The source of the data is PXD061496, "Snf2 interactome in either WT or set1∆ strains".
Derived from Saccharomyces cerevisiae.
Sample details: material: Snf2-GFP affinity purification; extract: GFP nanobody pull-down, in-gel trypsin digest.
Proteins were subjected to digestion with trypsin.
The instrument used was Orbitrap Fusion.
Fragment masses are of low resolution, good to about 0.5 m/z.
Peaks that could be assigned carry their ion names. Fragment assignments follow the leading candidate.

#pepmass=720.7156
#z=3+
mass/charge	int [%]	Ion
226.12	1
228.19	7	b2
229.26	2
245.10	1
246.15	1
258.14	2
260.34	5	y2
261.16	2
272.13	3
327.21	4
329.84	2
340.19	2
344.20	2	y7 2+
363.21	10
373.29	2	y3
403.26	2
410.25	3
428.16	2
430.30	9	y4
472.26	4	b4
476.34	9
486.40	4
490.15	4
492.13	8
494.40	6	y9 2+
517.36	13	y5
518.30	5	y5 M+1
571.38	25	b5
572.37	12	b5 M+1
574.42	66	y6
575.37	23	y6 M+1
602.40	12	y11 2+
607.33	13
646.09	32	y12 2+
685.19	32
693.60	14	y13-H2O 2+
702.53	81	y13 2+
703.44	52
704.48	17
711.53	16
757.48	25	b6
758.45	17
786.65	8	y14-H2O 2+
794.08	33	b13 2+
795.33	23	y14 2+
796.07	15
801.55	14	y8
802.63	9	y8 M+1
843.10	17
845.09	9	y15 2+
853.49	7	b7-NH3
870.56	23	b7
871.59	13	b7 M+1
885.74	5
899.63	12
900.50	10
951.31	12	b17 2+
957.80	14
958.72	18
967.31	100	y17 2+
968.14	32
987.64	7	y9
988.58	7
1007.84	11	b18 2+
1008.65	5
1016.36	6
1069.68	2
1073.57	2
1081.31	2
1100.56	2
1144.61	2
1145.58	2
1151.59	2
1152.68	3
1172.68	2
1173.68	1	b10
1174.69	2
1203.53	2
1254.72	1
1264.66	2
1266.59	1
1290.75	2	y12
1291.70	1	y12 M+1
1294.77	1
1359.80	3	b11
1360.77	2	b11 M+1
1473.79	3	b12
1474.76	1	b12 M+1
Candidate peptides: {"NLPFVWLSSEE[Carbamidomethyl]NIGSGLLK": 0.90}
PTMs: carbamidomethylation on E11; Chemical formula: C99H154N24O30; Theoretical neutral mass: 2159.1263 Da; Bonds covered: 15 of 18; Protein: SWI/SNF chromatin-remodeling complex subunit SWI1 (SWI1, P09547); Position in protein: 1188-1206